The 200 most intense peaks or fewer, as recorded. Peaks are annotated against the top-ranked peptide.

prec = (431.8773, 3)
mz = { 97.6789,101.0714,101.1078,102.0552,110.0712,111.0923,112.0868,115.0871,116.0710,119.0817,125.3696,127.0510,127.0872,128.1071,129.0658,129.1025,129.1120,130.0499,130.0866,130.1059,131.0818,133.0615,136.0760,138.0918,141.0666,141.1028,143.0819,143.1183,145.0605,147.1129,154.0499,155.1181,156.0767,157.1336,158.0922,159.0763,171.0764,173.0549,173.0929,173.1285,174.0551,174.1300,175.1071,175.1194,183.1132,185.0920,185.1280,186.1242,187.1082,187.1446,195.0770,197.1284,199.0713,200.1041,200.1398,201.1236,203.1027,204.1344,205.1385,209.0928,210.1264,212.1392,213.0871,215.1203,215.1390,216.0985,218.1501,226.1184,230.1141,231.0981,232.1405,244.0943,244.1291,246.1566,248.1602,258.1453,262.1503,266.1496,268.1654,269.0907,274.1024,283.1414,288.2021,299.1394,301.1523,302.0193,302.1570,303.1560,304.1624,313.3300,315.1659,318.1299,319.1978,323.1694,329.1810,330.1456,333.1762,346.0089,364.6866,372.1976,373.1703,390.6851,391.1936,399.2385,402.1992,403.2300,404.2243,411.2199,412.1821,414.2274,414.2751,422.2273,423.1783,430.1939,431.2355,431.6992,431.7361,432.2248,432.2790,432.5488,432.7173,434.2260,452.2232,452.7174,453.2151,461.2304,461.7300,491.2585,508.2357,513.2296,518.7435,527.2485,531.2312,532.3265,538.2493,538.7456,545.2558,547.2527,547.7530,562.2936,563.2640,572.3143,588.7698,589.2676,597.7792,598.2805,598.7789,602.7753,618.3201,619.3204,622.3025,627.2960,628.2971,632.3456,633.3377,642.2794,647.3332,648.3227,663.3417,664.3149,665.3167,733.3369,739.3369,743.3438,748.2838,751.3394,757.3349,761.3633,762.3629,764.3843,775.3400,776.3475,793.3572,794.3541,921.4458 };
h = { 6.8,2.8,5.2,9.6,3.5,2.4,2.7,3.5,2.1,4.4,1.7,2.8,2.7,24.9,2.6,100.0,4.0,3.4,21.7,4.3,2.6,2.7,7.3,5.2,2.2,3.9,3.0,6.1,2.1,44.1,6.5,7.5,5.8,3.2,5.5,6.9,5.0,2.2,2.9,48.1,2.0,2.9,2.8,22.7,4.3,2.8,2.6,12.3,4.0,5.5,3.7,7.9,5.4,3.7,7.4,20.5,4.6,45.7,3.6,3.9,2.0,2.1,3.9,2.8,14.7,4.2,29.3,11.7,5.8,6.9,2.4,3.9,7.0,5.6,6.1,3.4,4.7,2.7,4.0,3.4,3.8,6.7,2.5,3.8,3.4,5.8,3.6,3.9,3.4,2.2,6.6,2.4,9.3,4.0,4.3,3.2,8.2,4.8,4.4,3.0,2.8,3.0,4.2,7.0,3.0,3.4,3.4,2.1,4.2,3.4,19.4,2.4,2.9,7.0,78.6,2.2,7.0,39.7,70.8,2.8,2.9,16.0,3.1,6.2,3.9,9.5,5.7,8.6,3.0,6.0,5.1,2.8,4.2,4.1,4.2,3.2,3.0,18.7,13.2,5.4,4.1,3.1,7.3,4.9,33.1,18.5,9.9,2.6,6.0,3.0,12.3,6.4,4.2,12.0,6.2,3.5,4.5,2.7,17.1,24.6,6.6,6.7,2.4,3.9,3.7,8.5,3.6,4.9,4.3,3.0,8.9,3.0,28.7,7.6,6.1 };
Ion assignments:
- y1-H2O, 129.1025
- a2, 173.1285
- y2, 204.1344
- y1, 147.1129
- y11 2+, 597.7792
- y7, 793.3572
- y6, 664.3149
- y1-NH3, 130.0866
- b2, 201.1236
- y10 2+, 547.2527
- y11 2+ iso1, 598.2805
- y4, 434.2260
- y10 2+ iso1, 547.7530
- y2-H2O, 186.1242
- y11 2+ iso2, 598.7789
- imm(E), 102.0552
- y8 2+, 461.2304
- y7-H2O, 775.3400
- y3, 333.1762
- y7 iso1, 794.3541
- y11-H2O 2+, 588.7698
- internal-GN[Deamidated]KE, 430.1939
- y6 iso1, 665.3167
- y3-H2O, 315.1659
- y8-NH3 2+, 452.7174
- y8, 921.4458
- y8 2+ iso1, 461.7300
- imm(K), 101.1078
- y9 2+, 518.7435
- y11-H2O 2+ iso1, 589.2676
- b2-H2O, 183.1132
- y10-H2O 2+, 538.2493
- y5, 563.2640
- y2-NH3, 187.1082
- y8-NH3 2+ iso1, 453.2151
- internal-TGN[Deamidated], 274.1024
- y2 iso1, 205.1385
- internal-GN[Deamidated]K, 301.1523
- b3, 258.1453
- y8-H2O 2+, 452.2232
- y5-H2O, 545.2558
- internal-TGN[Deamidated]K, 402.1992
- y7-H2O iso1, 776.3475
- a2 iso1, 174.1300
- b4, 373.1703
Peptide call: VTGN[Deamidated]KETETEGK
P(correct): 0.99
Also possible: -
Modifications: deamidation on N4
Monoisotopic mass: 1292.6096 Da
Matched intensity: 42%
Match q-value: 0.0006
Neutral mass: 1292.610 Da

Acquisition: Digestion protease: trypsin. Instrument: Q Exactive Plus (fragmentation by HCD).